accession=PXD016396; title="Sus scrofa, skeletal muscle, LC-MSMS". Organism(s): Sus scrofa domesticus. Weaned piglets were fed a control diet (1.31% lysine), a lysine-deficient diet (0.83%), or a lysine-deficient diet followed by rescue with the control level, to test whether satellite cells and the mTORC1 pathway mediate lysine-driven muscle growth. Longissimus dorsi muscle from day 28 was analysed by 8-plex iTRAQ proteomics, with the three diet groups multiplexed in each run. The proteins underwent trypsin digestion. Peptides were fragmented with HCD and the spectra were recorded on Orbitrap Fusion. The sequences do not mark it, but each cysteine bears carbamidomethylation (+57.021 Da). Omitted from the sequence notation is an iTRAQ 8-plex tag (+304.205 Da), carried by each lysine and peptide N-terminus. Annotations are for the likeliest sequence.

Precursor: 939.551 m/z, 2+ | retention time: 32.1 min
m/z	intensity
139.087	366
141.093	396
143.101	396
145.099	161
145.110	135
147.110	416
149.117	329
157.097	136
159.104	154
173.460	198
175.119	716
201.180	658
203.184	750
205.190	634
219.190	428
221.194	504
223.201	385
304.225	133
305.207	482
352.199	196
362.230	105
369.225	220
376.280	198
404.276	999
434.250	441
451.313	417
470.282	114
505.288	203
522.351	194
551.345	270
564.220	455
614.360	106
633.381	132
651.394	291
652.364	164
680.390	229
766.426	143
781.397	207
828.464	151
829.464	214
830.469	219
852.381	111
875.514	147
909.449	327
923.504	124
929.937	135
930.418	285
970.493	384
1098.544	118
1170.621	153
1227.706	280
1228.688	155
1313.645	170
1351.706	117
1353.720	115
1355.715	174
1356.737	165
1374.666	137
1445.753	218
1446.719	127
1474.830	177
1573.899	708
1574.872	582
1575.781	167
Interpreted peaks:
451.313 → y1 +K
522.351 → y2 +A
651.394 → y3 +E
766.426 → y4 +D
1474.830 → y7 +FEK
404.276 → b1 +V
551.345 → b2 +F
680.390 → b3 +E
1227.706 → b5 +KD
614.360 → b5^2
1356.737 → b6 +E
633.381 → y3-H2O
376.280 → a1
Assignment: VFEKDEAK
Certainty: secure
Other contenders: none found
Modified residues: only the fixed ones; Monoisotopic mass: 1877.1026 Da; Intensity explained: 20%; Cleavages seen: 7 of 7; Precursor neutral mass: 1877.087 Da